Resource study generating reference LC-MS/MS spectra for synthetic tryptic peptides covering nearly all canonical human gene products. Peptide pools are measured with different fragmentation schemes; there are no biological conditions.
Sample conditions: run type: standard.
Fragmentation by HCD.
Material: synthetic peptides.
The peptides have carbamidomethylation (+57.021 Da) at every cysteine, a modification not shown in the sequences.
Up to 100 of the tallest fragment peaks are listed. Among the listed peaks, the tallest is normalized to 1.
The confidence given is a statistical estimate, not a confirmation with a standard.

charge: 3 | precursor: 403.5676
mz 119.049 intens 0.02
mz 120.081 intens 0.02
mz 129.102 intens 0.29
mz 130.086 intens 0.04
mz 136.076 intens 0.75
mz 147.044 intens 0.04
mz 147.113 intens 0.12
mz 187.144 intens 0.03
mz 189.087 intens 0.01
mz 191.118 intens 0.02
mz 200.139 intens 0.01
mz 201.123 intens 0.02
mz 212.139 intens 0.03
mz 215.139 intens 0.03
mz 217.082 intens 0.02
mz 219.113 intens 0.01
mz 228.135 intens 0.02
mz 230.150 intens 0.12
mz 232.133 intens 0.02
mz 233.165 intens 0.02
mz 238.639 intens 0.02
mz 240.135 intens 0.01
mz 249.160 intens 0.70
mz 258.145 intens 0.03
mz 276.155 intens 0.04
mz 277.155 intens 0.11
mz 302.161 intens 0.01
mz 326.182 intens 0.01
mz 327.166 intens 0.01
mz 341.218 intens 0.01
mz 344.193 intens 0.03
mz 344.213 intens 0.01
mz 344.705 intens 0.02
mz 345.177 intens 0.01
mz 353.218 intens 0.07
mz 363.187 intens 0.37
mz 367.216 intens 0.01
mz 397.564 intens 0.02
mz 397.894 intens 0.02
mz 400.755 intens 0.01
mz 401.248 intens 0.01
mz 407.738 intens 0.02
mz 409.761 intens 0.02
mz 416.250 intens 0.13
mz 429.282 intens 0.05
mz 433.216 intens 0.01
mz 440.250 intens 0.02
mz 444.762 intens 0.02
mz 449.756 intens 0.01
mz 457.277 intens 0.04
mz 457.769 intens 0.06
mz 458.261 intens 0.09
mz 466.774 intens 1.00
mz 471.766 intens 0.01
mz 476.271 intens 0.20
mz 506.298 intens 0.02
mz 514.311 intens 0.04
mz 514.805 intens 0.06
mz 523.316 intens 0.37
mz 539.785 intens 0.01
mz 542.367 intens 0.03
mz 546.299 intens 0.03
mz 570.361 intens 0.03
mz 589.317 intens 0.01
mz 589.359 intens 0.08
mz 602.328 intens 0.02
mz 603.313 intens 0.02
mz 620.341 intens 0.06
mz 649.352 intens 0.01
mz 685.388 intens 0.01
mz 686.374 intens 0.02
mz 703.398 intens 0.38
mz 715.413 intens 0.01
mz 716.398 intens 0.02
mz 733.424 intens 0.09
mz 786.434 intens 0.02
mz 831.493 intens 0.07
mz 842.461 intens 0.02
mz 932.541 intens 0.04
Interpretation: YITKNLLSEK
Estimated confidence: very strong
Modified residues: none
Calculated mass: 1207.6812 Da
Explained intensity: 91%
Backbone bonds with an ion: 9 of 9
Neutral mass: 1207.681 Da
Residues whose order the peaks leave open: none
Peak labels:
466.774	y8 2+
136.076	imm Y
249.160	a2
703.398	y6
363.187	y3
523.316	y9 2+
129.102	y1-H2O
476.271	y4
416.250	y7 2+
147.113	y1
230.150	int. TK
277.155	b2
733.424	b6
458.261	y4-H2O
589.359	y5
831.493	y7
457.769	y8-H2O 2+
514.805	y9-NH3 2+
620.341	b5
932.541	y8
130.086	y1-NH3
457.277	int. ITKN
276.155	y2
514.311	y9-H2O 2+
258.145	y2-H2O
212.139	int. TK-H2O
344.193	int. TKN
187.144	int. IT-CO
215.139	int. IT
716.398	b6-NH3
397.894	p-NH3 3+
407.738	y7-NH3 2+
506.298	b4
686.374	y6-NH3
603.313	b5-NH3
201.123	int. LS
397.564	p-H2O 3+
602.328	b5-H2O
228.135	int. NL
238.639	y4 2+
217.082	int. SE
341.218	int. NLL
189.087	int. SE-CO
685.388	y6-H2O
715.413	b6-H2O
367.216	b6 2+
345.177	y3-H2O
302.161	b5-NH3 2+
200.139	int. NL-CO
326.182	int. TKN-H2O